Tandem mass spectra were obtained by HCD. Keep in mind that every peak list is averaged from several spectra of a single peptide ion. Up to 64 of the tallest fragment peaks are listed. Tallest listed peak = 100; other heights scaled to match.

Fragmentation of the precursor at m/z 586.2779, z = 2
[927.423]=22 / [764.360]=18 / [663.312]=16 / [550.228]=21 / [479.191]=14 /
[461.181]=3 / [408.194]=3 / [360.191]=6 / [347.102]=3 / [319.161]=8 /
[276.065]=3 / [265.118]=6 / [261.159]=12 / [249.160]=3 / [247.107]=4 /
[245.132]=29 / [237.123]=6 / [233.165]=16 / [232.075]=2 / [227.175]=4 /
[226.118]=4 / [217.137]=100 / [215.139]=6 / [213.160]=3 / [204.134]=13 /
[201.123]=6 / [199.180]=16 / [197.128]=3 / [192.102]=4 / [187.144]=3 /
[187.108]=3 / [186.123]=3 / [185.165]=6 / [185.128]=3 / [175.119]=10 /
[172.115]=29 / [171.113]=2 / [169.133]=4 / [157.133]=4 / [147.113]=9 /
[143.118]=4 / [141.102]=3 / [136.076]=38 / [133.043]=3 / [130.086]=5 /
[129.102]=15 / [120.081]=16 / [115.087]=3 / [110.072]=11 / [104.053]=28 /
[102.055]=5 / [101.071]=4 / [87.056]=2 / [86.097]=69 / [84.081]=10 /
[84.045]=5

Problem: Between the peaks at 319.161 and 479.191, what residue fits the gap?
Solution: Gap: 160.030 | Match: cysteine (C) with carbamidomethylation | Residue mass: 160.031

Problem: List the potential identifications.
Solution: {"MLYTLAC[Carbamidomethyl]DGK": 0.99}

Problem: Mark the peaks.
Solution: y1 (147.11) | y2 (204.13) | y3 (319.16) | y4 (479.19) | y5 (550.23) | y6 (663.31) | y7 (764.36) | y8 (927.42) | b2 (245.13) | b3 (408.19) | y1-H2O (129.10) | y1-NH3 (130.09) | y2-H2O (186.12) | y2-NH3 (187.11) | y4-H2O (461.18) | a2 (217.14) | int LA-CO (157.13) | int LA (185.13) | int TL-CO (187.14) | int TL-H2O (197.13) | int TL (215.14) | int AC[Carbamidomethyl] (232.08) | int YT-CO (237.12) | int YT-H2O (247.11) | int YT (265.12) | int C[Carbamidomethyl]D (276.07) | int AC[Carbamidomethyl]D (347.10) | immonium K-NH3 (84.08) | immonium L/I (86.10) | immonium M (104.05) | immonium C(cam) (133.04) | immonium Y (136.08)

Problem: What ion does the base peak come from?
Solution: The peak at m/z 217.137 is assigned to a2, which represents the first 2 residues (ML), charge 1+, minus CO.

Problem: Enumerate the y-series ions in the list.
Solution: y1, y2, y3, y4, y5, y6, y7 and y8.

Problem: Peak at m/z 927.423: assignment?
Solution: Peak m/z 927.423 -> y8: the last 8 residues (YTLACDGK), charge 1+.

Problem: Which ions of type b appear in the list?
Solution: b2 and b3.